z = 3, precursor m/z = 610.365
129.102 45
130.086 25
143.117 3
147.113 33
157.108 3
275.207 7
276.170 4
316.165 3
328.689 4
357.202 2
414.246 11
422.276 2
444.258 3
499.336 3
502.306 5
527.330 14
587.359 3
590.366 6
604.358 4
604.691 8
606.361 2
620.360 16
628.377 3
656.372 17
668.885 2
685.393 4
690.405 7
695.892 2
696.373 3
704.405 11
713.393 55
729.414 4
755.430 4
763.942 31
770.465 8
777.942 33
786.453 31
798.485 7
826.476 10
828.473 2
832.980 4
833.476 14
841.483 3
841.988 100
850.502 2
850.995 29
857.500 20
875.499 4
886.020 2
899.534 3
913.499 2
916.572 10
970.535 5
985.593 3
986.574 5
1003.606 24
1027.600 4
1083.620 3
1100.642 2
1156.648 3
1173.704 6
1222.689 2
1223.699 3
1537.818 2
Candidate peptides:
1. RGVTLEGISGLRPAFKK [0.99]
Calculated monoisotopic mass: 1828.0683 Da; Matched intensity: 76%; Bonds covered: 13 of 16; Order taken from the database: R1-T4
Marked peaks: y1-H2O (129.102), y1-NH3 (130.086), y1 (147.113), y2 (275.207), internal FK (276.170), internal PAF (316.165), b6++ (328.689), b7++ (357.202), b4 (414.246), y3 (422.276), internal PAFK (444.258), a5 (499.336), y9++ (502.306), b5 (527.330), y11++ (587.359), y5 (590.366), p-H2O+++ (604.358), p-NH3+++ (604.691), b12++ (620.360), a6 (628.377), b6 (656.372), b13++ (668.885), a7 (685.393), b14-NH3++ (695.892), b7-NH3 (696.373), b14++ (704.405), b7 (713.393), b15++ (777.942), a8 (798.485), b8 (826.476), y16-NH3++ (828.473), b16-H2O++ (832.980), b16-NH3++ (833.476), b16++ (841.988), y8 (916.572), b10 (970.535), y9-H2O (985.593), y9-NH3 (986.574), y9 (1003.606), b11 (1083.620), y11 (1173.704), b12-NH3 (1222.689), b12-NH3 iso1 (1223.699)

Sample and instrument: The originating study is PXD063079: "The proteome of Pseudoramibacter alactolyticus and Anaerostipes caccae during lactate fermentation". The study covers Anaerostipes caccae and Pseudoramibacter alactolyticus. Recorded for this sample: material: cells; time: mid-exponential phase. Enzyme used for proteolysis: trypsin. MS/MS on Q Exactive, fragmentation by HCD.